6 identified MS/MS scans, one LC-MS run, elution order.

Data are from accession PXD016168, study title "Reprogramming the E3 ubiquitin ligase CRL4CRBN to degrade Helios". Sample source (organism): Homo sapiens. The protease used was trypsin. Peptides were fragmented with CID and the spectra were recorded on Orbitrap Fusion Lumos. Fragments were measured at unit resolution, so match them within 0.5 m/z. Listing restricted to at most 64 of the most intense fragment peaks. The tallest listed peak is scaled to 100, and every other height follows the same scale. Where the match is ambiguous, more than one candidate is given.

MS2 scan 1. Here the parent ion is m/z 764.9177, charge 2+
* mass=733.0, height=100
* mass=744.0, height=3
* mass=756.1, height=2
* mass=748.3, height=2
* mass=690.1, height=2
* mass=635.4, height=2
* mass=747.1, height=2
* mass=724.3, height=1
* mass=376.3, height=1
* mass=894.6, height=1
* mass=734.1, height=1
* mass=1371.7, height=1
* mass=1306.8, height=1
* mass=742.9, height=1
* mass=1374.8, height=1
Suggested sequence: (+229.16)-EM(+15.99)QFLMQK(+229.16)
ID confidence: 0.90
Formula: C62[13C]8H115N13[15N]2O18S2
Protein's organism: Homo sapiens
Measured neutral mass: 1527.821 Da
Stretches of unproven order: E1-F4, M6-Q7
Annotated peaks: y1+ at 376.3, y3+ at 635.4, y4+ at 748.3, b5+ at 894.6, parent-H2O++ at 756.1

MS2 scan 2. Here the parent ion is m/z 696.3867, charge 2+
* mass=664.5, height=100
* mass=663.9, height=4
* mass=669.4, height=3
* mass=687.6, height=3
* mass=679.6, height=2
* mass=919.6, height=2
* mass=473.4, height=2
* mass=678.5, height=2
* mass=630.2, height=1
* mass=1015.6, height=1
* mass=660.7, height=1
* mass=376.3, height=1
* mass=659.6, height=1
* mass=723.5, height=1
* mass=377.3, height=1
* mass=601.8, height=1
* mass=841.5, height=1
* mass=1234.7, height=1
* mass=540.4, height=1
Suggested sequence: (+229.16)-FYESIM(+15.99)K(+229.16)
ID confidence: 0.90
Formula: C59[13C]8H104N10[15N]2O17S
Protein's organism: Homo sapiens
Measured neutral mass: 1390.759 Da
Stretches of unproven order: F1-Y2, S4-M6
Annotated peaks: y1+ at 376.3, b2+ at 540.4, b3+ at 669.4, parent-H2O++ at 687.6

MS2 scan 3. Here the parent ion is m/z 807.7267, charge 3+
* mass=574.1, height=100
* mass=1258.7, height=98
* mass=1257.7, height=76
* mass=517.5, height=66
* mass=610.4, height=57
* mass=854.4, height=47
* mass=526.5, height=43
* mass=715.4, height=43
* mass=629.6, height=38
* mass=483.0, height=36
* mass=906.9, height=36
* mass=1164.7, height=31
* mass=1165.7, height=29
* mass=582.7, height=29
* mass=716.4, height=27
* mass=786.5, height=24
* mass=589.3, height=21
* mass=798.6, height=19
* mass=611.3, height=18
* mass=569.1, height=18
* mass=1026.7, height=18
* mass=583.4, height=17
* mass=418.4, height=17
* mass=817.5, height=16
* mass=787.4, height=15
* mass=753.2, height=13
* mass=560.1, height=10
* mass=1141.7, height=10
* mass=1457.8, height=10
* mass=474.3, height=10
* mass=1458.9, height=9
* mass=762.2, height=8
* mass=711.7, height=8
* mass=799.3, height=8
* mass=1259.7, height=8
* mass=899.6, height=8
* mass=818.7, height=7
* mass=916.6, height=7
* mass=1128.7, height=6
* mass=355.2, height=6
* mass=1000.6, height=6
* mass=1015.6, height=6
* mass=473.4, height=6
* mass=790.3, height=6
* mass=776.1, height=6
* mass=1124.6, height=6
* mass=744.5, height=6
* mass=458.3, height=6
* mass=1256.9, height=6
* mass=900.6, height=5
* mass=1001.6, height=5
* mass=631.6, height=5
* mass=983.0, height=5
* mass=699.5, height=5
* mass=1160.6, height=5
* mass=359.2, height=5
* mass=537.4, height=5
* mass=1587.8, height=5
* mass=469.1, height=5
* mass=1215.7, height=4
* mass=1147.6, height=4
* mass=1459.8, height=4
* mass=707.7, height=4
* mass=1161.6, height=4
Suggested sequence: (+229.16)-EGGHPQESLPC(+57.02)TLAPC(+57.02)PWR
ID confidence: 0.99
Formula: C102[13C]4H162N29[15N]O31S2
Protein's organism: Homo sapiens
Measured neutral mass: 2420.158 Da
Stretches of unproven order: P5-Q6, P15-C16, P17-R19
Annotated peaks: y3+ at 458.3, y5+ at 715.4, y6+ at 786.5, y7+ at 899.6, y8+ at 1000.6, y9+ at 1160.6, y10+ at 1257.7, y10++ at 629.6, y12+ at 1457.8, y15++ at 906.9, b1+ at 359.2, b3+ at 473.4, b4+ at 610.4, b6++ at 418.4, b7++ at 483.0, b8++ at 526.5, b9+ at 1164.7, b9++ at 582.7, b10++ at 631.6, b11++ at 711.7, b12++ at 762.2, b14++ at 854.4, b6-H2O+ at 817.5, b9-NH3+ at 1147.6, b9-H2O++ at 574.1, b12-H2O++ at 753.2, b4+ iso1 at 611.3, y6+ iso1 at 787.4, y7+ iso1 at 900.6, y9+ iso1 at 1161.6, y12+ iso1 at 1458.9

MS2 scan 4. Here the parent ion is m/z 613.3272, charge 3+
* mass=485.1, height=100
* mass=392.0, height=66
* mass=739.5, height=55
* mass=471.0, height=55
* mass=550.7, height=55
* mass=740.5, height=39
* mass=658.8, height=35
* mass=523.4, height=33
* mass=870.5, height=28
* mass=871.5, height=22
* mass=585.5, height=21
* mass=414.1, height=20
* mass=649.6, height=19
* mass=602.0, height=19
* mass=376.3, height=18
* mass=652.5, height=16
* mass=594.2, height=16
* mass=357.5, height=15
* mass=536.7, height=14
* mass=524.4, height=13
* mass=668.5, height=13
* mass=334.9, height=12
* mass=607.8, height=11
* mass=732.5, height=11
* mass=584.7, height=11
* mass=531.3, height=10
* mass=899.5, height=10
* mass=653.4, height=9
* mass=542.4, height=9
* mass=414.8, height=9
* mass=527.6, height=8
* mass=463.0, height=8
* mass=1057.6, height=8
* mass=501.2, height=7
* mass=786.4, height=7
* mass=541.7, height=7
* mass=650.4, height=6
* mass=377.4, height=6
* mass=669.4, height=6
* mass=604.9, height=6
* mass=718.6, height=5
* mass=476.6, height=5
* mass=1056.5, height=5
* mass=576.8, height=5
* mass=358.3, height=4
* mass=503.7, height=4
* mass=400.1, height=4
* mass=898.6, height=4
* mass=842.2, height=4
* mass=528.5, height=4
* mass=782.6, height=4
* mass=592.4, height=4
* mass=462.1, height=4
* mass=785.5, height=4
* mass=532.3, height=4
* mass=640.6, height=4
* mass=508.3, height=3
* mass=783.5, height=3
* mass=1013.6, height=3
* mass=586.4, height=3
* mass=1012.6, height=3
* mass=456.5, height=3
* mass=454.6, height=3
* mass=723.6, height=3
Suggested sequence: (+229.16)-STLHNWMSEFK(+229.16)
ID confidence: 0.99
Formula: C78[13C]8H130N18[15N]2O22S
Protein's organism: Homo sapiens
Measured neutral mass: 1836.960 Da
Stretches of unproven order: S1-L3
Annotated peaks: y1+ at 376.3, y2+ at 523.4, y3+ at 652.5, y4+ at 739.5, y5+ at 870.5, y6+ at 1056.5, b3+ at 531.3, b4+ at 668.5, b4++ at 334.9, b5+ at 782.6, b5++ at 392.0, b6++ at 485.1, b7++ at 550.7, b8++ at 594.2, b9++ at 658.8, b9-H2O++ at 649.6, parent-H2O+++ at 607.8, y1+ iso1 at 377.4, y2+ iso1 at 524.4, b3+ iso1 at 532.3, b4+ iso1 at 669.4

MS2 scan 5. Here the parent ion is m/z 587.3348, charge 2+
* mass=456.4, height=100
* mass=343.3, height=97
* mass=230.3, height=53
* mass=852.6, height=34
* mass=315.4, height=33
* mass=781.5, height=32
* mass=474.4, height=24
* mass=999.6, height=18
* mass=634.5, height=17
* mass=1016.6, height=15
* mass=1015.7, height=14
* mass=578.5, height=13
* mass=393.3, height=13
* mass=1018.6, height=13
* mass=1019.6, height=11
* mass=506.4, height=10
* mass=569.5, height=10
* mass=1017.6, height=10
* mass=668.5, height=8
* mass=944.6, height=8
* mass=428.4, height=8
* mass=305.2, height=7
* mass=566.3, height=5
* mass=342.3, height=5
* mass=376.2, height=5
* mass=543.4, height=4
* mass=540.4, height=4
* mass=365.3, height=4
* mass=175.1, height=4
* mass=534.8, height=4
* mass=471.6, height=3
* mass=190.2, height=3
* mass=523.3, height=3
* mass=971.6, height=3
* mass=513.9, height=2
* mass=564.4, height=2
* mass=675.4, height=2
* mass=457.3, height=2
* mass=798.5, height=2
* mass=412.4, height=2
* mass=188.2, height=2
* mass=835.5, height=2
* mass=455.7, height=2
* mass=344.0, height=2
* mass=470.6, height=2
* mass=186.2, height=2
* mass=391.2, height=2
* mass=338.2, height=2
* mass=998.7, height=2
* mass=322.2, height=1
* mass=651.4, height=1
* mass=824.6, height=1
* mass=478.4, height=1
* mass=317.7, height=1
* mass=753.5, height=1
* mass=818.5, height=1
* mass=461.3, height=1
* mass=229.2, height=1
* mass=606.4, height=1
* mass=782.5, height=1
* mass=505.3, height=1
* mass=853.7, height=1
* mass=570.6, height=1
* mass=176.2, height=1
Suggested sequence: (+229.16)-YLQFAFR
ID confidence: 0.99
Formula: C55[13C]4H85N12[15N]O12
Measured neutral mass: 1172.655 Da
Stretches of unproven order: F4-A5
Annotated peaks: y1+ at 175.1, y4+ at 540.4, y5+ at 668.5, y6+ at 781.5, b2+ at 506.4, b3+ at 634.5, b5+ at 852.6, b6+ at 999.6, y2-NH3+ at 305.2, y3-NH3+ at 376.2, y4-NH3+ at 523.3, a1+ at 365.3, a6+ at 971.6, y3+ or b1+ at 393.3, parent-H2O++ at 578.5, y6+ iso1 at 782.5, b5+ iso1 at 853.7

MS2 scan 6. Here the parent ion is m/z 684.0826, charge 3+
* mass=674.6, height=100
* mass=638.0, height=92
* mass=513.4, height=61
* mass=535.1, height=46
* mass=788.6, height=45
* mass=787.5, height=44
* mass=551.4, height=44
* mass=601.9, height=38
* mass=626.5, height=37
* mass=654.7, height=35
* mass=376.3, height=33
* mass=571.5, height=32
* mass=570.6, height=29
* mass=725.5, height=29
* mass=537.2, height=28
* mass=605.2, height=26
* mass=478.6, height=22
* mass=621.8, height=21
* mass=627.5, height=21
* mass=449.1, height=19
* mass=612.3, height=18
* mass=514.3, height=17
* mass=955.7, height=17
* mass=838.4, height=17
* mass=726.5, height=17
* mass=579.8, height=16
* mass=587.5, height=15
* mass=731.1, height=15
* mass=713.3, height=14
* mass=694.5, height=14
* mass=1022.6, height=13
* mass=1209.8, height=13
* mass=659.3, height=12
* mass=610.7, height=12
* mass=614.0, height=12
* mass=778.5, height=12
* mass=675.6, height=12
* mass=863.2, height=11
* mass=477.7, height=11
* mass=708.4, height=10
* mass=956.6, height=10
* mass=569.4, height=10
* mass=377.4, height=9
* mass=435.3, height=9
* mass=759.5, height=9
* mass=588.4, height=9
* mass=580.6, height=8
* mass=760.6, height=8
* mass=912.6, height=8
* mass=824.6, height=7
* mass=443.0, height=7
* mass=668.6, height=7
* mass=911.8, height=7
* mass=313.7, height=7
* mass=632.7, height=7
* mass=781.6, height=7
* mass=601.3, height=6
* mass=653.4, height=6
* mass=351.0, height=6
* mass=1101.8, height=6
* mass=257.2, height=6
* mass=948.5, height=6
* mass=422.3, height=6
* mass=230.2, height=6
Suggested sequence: (+229.16)-DSLLEPALASVVIHK(+229.16)
ID confidence: 0.99
Formula: C88[13C]8H162N20[15N]2O26
Protein's organism: Homo sapiens
Measured neutral mass: 2049.226 Da
Stretches of unproven order: D1-E5, P6-A7
Annotated peaks: y1+ at 376.3, y2+ at 513.4, y2++ at 257.2, y3+ at 626.5, y3++ at 313.7, y4+ at 725.5, y5+ at 824.6, y6+ at 911.8, y10++ at 632.7, y10+++ at 422.3, b5+ at 787.5, b7+ at 955.7, b7++ at 478.6, b8++ at 535.1, b9++ at 570.6, b10++ at 614.0, b12++ at 713.3, b14++ at 838.4, y4-NH3+ at 708.4, b11-H2O++ at 654.7, a5+ at 759.5, y1+ iso1 at 377.4, y2+ iso1 at 514.3, y4+ iso1 at 726.5, b7+ iso1 at 956.6